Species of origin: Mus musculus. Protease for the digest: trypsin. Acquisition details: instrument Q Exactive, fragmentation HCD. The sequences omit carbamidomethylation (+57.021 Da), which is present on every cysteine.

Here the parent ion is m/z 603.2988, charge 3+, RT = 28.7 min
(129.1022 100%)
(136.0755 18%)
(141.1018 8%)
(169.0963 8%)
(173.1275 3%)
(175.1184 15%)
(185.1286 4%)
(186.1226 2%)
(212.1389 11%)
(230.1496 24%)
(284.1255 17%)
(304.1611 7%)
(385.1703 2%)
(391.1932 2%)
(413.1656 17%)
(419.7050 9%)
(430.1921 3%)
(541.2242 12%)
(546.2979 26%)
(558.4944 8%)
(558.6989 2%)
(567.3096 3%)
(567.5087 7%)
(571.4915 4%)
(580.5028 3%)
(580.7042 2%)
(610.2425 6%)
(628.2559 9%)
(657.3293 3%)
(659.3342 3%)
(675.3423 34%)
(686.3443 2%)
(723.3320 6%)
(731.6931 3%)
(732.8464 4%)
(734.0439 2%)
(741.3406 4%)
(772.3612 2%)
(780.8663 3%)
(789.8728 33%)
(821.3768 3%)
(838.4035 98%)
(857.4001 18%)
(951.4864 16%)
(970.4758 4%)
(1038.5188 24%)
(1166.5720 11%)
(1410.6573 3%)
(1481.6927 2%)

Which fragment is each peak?
175.12  y1 +R
304.16  y2 +E
546.30  y3 +K[GG]
675.34  y4 +E
838.40  y5 +Y
419.71  y5^2+
951.49  y6 +I
1038.52  y7 +S
1166.57  y8 +Q
1410.66  y10 +DE
1481.69  y11 +A
741.34  y11^2+
789.87  y12^2+ +P
230.15  b2 +TK
857.40  b8
970.48  b9 +I
657.33  y4-H2O
821.38  y5-NH3
780.87  y12-H2O^2+
212.14  b2-H2O
141.10  int PA-CO
169.10  int PA
284.13  int PAD
413.17  int PADE
541.22  int PADEQ
628.26  int PADEQS
136.08  immonium Y

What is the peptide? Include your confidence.
TKPADEQSIYEK[GG]ER
Posterior probability: 98%
Competing matches: none found

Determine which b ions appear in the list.
b2, b8 and b9.